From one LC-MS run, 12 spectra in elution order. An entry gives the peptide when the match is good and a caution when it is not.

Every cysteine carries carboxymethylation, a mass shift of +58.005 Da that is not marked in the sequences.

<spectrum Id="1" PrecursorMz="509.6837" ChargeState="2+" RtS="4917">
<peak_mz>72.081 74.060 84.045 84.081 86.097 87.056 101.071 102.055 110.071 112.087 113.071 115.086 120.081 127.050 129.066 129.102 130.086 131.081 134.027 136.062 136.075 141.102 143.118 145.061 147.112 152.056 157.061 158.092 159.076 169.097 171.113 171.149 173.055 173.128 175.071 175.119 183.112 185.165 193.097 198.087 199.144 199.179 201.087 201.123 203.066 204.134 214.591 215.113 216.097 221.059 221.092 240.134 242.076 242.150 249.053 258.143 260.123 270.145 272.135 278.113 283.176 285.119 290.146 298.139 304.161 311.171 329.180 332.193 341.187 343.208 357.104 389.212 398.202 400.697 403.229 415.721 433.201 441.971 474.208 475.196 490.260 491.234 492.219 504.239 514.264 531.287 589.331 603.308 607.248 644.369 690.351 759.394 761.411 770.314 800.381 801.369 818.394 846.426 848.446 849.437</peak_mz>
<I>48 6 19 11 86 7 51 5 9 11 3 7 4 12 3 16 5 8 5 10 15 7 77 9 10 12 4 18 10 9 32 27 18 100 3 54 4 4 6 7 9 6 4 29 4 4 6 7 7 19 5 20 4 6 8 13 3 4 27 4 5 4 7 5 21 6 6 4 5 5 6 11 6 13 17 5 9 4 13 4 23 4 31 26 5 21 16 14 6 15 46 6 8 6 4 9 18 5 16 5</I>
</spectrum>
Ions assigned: y1 175.119 | y4 492.219 | y5 607.248 | y6 770.314 | b2 249.053 | y1-NH3 158.092 | y4-H2O 474.208 | y4-NH3 475.196 | a2 221.059 | imm(V) 72.081 | imm(R-NH3) 112.087 | imm(Y) 136.075
Match: SCYDGVCR (0.50) or something else (0.50)

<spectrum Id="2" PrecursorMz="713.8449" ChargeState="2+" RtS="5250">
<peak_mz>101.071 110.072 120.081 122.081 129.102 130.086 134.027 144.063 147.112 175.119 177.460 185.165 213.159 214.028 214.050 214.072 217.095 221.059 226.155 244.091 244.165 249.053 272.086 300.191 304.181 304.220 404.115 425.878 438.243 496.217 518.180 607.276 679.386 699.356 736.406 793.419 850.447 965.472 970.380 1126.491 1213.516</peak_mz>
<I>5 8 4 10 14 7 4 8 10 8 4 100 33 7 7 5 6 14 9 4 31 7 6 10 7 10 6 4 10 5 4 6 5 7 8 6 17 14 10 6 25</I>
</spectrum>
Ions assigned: y1 147.112 | y2 244.165 | y4 438.243 | y7 679.386 | y8 736.406 | y9 793.419 | y10 850.447 | y11 965.472 | y12 1126.491 | y13 1213.516 | y13^2 607.276 | b2 213.159 | b3 300.191 | y1-H2O 129.102 | y1-NH3 130.086 | y2-H2O 226.155 | a2 185.165 | int. SC-CO 221.059 | int. SC 249.053 | imm(H) 110.072
Match: VISCDGGGGALGHPK selected as M+1 (0.99)
Cleavages seen: 10 of 14

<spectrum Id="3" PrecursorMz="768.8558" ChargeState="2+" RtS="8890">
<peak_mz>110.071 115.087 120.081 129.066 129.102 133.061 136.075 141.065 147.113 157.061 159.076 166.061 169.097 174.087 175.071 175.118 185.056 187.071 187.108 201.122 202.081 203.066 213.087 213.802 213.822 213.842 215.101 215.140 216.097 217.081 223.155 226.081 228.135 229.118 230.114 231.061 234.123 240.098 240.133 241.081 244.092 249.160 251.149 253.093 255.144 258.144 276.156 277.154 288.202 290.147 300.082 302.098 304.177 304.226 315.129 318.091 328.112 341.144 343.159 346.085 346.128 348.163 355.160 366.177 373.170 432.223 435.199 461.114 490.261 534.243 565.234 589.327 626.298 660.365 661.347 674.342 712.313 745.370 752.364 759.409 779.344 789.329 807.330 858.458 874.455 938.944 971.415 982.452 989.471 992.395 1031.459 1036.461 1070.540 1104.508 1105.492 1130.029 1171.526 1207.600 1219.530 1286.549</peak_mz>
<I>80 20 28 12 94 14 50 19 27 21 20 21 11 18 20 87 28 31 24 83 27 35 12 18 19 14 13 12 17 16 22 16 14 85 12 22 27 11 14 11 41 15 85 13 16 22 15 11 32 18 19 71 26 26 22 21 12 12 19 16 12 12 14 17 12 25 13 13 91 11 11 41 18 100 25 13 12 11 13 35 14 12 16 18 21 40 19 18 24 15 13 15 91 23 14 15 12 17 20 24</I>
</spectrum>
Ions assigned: y3 432.223 | y5 626.298 | y8 971.415 | y10 1171.526 | y11 1286.549 | y12^2 712.313 | b2 251.149 | b3 366.177 | b10 1105.492 | y2-H2O 277.154 | b3-H2O 348.163 | b4-H2O 435.199 | a2 223.155 | imm(H) 110.071 | imm(Y) 136.075
Match: LHDSISEEGHHYL (0.80) or something else (0.20)

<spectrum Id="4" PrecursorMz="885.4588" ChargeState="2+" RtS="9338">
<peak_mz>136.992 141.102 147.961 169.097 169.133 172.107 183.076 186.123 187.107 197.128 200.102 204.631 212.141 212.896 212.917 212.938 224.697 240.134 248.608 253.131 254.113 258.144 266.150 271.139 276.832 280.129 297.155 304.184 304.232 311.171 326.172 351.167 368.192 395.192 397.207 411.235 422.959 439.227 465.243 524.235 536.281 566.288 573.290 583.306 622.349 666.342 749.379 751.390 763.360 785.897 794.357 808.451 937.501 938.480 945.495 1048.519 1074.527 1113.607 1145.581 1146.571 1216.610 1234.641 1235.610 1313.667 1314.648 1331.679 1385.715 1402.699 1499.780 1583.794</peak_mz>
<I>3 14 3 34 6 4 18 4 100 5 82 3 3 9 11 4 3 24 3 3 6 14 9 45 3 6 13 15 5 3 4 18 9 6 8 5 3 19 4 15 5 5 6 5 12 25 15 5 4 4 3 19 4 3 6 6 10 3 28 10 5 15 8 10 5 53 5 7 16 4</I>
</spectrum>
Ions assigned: y2 187.107 | y3 258.144 | y6 583.306 | y8 808.451 | y9 937.501 | y12 1234.641 | y13 1331.679 | y13^2 666.342 | y14 1402.699 | y15 1499.780 | y16^2 785.897 | b2 200.102 | b3 271.139 | b4 368.192 | b5 439.227 | b6 536.281 | b16 1583.794 | y2-H2O 169.097 | y3-H2O 240.134 | y10-H2O 1048.519 | y12-H2O 1216.610 | y13-H2O 1313.667 | y13-NH3 1314.648 | b2-NH3 183.076 | b3-H2O 253.131 | b3-NH3 254.113 | b4-NH3 351.167 | a2 172.107 | a5 411.235 | int. PV-CO 169.133 | int. PV 197.128 | int. PAP 266.150 | int. QAP 297.155 | int. PVE 326.172 | int. PPAE 395.192 | int. PVEA 397.207 | int. PPAEE 524.235
Match: AQAPAPPAEEPKPVEAPA (0.99)
Precursor error: +2.0 ppm
Cleavages seen: 10 of 17

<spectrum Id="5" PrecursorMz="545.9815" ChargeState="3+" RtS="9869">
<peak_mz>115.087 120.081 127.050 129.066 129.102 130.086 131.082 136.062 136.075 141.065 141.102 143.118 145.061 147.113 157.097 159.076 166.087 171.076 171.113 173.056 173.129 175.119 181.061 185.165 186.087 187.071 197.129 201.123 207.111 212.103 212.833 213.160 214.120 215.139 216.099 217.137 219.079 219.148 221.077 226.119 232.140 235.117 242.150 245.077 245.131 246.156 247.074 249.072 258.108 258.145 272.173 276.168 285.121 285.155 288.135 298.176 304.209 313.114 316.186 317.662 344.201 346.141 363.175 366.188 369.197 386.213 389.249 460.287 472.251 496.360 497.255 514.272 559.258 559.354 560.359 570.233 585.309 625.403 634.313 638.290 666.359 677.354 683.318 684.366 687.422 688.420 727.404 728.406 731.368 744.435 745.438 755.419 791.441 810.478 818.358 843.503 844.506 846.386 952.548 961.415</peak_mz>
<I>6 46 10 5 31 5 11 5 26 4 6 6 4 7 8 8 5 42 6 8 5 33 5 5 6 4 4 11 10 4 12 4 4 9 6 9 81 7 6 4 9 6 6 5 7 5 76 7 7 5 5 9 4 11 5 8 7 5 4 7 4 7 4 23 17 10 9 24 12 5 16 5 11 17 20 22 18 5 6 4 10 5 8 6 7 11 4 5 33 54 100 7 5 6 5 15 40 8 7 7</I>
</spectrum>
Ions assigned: y1 175.119 | y3 386.213 | y4 514.272 | y5 585.309 | y7 755.419 | b4 496.360 | b5 625.403 | b7 810.478 | b9 952.548
Match: RLLLEQGAAVAQPNR (0.90)
Precursor error: +0.6 ppm
Cleavages seen: 9 of 14

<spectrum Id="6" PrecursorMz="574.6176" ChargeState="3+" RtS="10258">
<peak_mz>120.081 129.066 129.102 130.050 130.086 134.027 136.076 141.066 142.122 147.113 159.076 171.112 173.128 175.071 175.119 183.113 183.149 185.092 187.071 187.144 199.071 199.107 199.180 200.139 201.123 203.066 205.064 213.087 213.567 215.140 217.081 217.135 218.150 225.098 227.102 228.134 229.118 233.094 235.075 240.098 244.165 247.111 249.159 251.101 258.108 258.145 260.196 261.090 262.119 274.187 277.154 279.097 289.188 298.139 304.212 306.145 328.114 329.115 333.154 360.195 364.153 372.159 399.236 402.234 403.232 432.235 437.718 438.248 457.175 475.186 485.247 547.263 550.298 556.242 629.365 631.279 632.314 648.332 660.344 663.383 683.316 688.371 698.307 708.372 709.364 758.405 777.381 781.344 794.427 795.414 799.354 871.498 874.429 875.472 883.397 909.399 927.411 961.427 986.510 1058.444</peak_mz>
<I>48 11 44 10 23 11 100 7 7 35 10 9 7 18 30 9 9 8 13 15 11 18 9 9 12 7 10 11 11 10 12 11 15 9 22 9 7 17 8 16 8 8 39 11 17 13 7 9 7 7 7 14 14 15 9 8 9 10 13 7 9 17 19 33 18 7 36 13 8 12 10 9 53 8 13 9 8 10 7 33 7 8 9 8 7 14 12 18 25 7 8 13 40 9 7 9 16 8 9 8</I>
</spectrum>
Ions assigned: y1 147.113 | y2 218.150 | y3 289.188 | y4 403.232 | y5 550.298 | y6 663.383 | y7 794.427 | b2 215.140 | b7 698.307 | b8 799.354 | b9 927.411 | b10 1058.444 | y1-H2O 129.102 | y1-NH3 130.086 | y2-H2O 200.139 | y2-NH3 201.123 | b8-H2O 781.344 | b9-H2O 909.399 | a2 187.144 | int. FNA 333.154 | imm(F) 120.081
Match: LTSHSDGTQMIFNAAK selected as M+1 (0.99)
Cleavages seen: 10 of 15

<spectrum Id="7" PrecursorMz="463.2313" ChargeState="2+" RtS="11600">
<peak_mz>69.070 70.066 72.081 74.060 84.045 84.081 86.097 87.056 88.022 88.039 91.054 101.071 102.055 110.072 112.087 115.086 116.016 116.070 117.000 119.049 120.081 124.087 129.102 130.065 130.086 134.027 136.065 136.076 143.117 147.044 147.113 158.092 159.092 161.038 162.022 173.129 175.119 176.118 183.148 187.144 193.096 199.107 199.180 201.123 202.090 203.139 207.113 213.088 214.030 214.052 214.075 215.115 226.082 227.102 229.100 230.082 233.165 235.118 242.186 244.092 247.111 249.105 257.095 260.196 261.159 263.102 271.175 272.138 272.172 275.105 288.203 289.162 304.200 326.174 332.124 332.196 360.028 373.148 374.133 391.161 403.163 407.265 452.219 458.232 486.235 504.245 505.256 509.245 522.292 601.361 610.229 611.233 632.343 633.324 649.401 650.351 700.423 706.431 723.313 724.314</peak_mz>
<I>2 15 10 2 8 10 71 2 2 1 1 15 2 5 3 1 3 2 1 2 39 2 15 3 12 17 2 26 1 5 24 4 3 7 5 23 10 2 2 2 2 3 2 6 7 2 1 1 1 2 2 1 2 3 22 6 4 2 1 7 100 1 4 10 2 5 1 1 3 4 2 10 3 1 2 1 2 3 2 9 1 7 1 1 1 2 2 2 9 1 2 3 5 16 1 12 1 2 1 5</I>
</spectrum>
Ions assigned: y1 147.113 | y2 260.196 | y3 407.265 | y4 522.292 | y5 650.351 | b2 275.105 | b3 403.163 | y1-H2O 129.102 | y1-NH3 130.086 | y2-H2O 242.186 | y5-H2O 632.343 | y5-NH3 633.324 | b2-H2O 257.095 | a1 134.027 | a2 247.111 | int. FL-CO 233.165 | int. QD 244.092 | int. FL 261.159 | int. DF 263.102 | int. QDF 391.161 | int. IQDF 504.245 | imm(Q-NH3) 84.045 | imm(K-NH3) 84.081 | imm(L/I) 86.097 | imm(D) 88.039 | imm(Q) 101.071 | imm(F) 120.081
Match: CIQDFLK selected as M+1 (0.98)
Cleavages seen: 5 of 6

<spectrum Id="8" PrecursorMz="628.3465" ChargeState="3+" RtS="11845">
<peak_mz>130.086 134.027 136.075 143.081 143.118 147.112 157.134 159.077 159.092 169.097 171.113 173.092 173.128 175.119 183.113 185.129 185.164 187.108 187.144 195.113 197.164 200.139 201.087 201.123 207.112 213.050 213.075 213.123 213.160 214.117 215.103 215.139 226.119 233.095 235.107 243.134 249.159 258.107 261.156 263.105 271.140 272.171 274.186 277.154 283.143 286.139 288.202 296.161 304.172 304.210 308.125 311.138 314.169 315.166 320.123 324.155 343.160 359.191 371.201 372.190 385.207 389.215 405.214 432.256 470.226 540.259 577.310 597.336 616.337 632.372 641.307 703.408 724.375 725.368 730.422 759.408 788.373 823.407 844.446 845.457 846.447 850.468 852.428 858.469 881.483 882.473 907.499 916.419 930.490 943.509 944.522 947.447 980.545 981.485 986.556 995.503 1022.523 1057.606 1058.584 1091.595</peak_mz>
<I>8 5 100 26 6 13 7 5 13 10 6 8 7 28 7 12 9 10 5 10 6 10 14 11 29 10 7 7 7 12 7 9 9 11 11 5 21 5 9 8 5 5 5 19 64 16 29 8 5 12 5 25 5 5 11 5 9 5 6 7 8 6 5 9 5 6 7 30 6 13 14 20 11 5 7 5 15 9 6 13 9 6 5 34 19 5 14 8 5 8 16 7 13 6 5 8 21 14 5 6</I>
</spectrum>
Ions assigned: y1 175.119 | y2 288.202 | y8 858.469 | y9 986.556 | y10 1057.606 | b2 143.081 | b3 214.117 | b4 343.160 | b18-NH3^2 846.447 | a4 315.166
Match: AAAEVDVAVAKPDLSSALR (0.90)
Precursor error: +0.9 ppm
Cleavages seen: 8 of 18

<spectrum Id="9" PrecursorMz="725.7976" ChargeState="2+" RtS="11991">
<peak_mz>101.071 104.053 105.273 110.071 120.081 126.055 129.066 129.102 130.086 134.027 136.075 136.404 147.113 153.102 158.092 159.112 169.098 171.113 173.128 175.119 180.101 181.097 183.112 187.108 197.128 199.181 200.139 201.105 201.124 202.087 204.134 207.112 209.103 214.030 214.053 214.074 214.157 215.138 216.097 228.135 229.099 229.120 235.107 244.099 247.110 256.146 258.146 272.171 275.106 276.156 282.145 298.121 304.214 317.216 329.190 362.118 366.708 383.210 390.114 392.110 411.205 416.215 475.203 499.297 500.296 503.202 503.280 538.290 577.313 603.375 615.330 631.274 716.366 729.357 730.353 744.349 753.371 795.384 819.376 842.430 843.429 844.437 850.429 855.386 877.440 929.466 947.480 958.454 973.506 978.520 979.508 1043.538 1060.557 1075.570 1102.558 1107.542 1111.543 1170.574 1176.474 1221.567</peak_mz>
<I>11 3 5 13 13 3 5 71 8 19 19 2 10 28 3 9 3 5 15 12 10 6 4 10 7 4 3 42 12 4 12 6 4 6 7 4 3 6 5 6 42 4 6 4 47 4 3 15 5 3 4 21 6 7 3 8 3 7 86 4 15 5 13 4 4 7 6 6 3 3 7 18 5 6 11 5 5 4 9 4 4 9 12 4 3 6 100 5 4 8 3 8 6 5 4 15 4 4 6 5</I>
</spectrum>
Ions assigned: y1 147.113 | y2 276.156 | y4 503.280 | y6 795.384 | y7 958.454 | y9 1176.474 | b2 275.106 | y1-H2O 129.102 | y1-NH3 130.086 | y2-H2O 258.146 | a1 134.027 | a2 247.110 | imm(Y) 136.075
Match: CLCGYYENLEK (0.70) or something else (0.30)

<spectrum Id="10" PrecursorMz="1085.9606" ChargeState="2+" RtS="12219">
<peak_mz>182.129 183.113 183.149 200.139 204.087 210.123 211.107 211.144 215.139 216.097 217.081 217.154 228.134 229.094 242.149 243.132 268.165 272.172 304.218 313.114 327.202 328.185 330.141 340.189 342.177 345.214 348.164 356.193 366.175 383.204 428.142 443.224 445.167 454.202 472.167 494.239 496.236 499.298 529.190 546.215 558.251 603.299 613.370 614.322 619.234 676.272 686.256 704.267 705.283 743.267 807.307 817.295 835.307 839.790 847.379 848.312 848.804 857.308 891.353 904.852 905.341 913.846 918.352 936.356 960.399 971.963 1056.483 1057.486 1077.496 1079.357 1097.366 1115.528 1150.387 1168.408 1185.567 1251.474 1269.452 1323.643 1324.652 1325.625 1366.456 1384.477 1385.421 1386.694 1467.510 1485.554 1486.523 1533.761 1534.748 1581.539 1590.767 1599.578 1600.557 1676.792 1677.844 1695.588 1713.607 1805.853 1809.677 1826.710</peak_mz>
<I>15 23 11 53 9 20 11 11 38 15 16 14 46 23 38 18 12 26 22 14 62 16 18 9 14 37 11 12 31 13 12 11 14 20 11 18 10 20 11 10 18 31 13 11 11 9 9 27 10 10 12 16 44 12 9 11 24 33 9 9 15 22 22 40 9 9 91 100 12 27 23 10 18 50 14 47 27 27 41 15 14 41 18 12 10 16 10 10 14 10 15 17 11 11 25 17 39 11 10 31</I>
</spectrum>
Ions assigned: y2 217.154 | y3 345.214 | b2 243.132 | b5 704.267 | b6 835.307 | b7 936.356 | b8 1097.366 | b9 1168.408 | b10 1269.452 | b11 1384.477 | b12^2 743.267 | b13 1599.578 | b14 1713.607 | b14^2 857.308 | b15 1826.710 | b15^2 913.846 | y3-H2O 327.202 | y3-NH3 328.185 | b5-H2O 686.256 | b6-H2O 817.295 | b7-H2O 918.352 | b8-H2O 1079.357 | b9-H2O 1150.387 | b11-H2O 1366.456 | b12-H2O 1467.510 | b13-H2O 1581.539 | b14-H2O 1695.588 | b14-H2O^2 848.312 | b14-NH3^2 848.804 | b15-NH3 1809.677 | b15-H2O^2 904.852 | b15-NH3^2 905.341 | a2 215.139 | a5 676.272 | a6 807.307 | int. TNN 330.141 | int. NNI 342.177 | int. NIQ 356.193 | int. TNNI 443.224 | int. DTNN 445.167
Match: EIYCHMTCATDTNNIQVV (0.99)
Precursor error: +2.3 ppm
Cleavages seen: 13 of 17

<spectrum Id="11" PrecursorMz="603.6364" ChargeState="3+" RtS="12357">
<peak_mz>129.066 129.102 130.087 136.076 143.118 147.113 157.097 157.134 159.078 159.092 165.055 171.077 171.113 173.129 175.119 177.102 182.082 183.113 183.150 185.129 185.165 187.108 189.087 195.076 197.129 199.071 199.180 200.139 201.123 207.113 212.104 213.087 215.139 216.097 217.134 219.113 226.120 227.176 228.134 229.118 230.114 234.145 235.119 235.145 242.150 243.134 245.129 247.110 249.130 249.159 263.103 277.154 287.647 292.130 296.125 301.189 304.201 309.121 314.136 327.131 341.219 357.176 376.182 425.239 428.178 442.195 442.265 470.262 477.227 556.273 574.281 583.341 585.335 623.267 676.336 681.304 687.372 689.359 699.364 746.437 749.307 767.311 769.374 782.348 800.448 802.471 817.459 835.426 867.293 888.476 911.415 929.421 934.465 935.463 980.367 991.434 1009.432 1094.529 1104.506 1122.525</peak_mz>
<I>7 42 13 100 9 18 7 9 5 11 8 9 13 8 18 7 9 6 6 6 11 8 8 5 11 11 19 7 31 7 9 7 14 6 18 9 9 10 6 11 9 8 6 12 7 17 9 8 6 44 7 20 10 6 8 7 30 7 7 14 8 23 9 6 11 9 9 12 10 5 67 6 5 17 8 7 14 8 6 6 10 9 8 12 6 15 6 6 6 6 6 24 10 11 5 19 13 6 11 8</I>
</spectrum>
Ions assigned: y1 147.113 | y3 376.182 | y4 477.227 | y5 574.281 | y5^2 287.647 | y6 687.372 | y7 800.448 | y12^2 676.336 | b7 767.311 | b9 1009.432 | b10 1122.525 | y1-H2O 129.102 | y1-NH3 130.087 | y4-H2O^2 230.114 | y5-H2O 556.273 | b2-H2O 199.071 | b3-H2O 327.131 | b7-H2O 749.307 | b9-H2O 991.434 | b10-H2O 1104.506 | a2 189.087 | a10 1094.529 | int. PTND 428.178
Match: ESQISAEIELLPTNDK with a sodium ion in place of a proton (+21.982 Da) (unlocalised) (0.90)

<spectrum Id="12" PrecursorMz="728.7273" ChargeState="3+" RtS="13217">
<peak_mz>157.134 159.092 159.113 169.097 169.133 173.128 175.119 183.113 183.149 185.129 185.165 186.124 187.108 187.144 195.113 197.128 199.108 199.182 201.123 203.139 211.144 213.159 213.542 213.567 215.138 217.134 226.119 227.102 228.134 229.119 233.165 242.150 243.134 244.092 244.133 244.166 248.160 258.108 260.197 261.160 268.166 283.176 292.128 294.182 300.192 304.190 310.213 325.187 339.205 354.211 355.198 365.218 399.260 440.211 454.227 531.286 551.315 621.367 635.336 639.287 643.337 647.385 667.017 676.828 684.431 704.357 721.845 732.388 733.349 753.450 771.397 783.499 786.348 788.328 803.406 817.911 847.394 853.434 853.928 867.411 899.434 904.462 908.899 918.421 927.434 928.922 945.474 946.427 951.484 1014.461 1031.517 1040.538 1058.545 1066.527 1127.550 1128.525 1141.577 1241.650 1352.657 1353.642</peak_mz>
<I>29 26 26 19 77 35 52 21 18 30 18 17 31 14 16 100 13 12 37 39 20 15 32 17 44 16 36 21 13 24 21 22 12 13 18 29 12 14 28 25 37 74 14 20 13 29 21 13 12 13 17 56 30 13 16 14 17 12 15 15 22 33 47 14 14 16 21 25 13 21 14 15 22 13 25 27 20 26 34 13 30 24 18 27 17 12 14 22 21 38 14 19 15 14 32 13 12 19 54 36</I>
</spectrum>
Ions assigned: y2 260.197 | y5 639.287 | y6 786.348 | y7 899.434 | y8 1014.461 | y9 1127.550 | y11 1352.657 | y11^2 676.828 | y14^2 817.911 | y15^2 853.434 | y17^2 951.484 | y18^3 667.017 | b2 185.129 | a2 157.134
Match: LAPPVAPGKPQLDLFSCMLK selected as M+1 (0.99)
Cleavages seen: 11 of 19

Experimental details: The study covers Callithrix jacchus and Mus musculus. Experimental condition: health: normal; time: adult; extract: postsynaptic density fraction. Proteolysis was carried out with trypsin. MS2 spectra: HCD, acquired on Q Exactive HF-X.